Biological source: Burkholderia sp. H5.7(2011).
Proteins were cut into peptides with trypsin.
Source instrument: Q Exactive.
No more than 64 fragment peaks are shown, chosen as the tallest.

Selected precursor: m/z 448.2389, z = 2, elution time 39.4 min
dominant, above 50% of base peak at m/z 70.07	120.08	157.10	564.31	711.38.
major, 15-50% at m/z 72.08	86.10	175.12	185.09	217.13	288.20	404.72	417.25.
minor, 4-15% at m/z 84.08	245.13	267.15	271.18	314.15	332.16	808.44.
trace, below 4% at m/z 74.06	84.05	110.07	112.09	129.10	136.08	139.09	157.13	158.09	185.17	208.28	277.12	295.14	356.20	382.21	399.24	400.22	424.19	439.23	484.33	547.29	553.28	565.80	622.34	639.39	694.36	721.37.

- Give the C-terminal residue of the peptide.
  That is arginine (R).

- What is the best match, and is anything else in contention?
  SPFFELR [99%]

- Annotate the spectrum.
  70.07	immonium P
84.05	immonium E-H2O
86.10	immonium L/I
112.09	immonium R-NH3
120.08	immonium F
157.10	a_2+
158.09	y_1-NH3+
175.12	y_1+
185.09	b_2+
217.13	internal-PF-CO
245.13	internal-PF
267.15	internal-FF-CO
271.18	y_2-NH3+
277.12	internal-FE
288.20	y_2+
295.14	internal-FF
314.15	b_3-H2O+
332.16	b_3+
356.20	y_5++
399.24	y_3-H2O+
400.22	y_3-NH3+
404.72	y_6++
417.25	y_3+
424.19	internal-FFE
439.23	precursor-H2O++
547.29	y_4-NH3+
564.31	y_4+
694.36	y_5-NH3+
711.38	y_5+
808.44	y_6+

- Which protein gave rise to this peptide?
  Probable septum site-determining protein MinC (minC, A0AA89CHB4, Burkholderia cepacia), residues 6 to 12 (not unique: other genes encoding it, 1).

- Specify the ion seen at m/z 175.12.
  The signal at m/z 175.12 corresponds to y_1+, namely the last residue (R), charge 1+.

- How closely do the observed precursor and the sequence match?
  +3.7 ppm, based on a calculated m/z of 448.2373.

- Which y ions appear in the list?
  y1, y2, y3, y4, y5 and y6.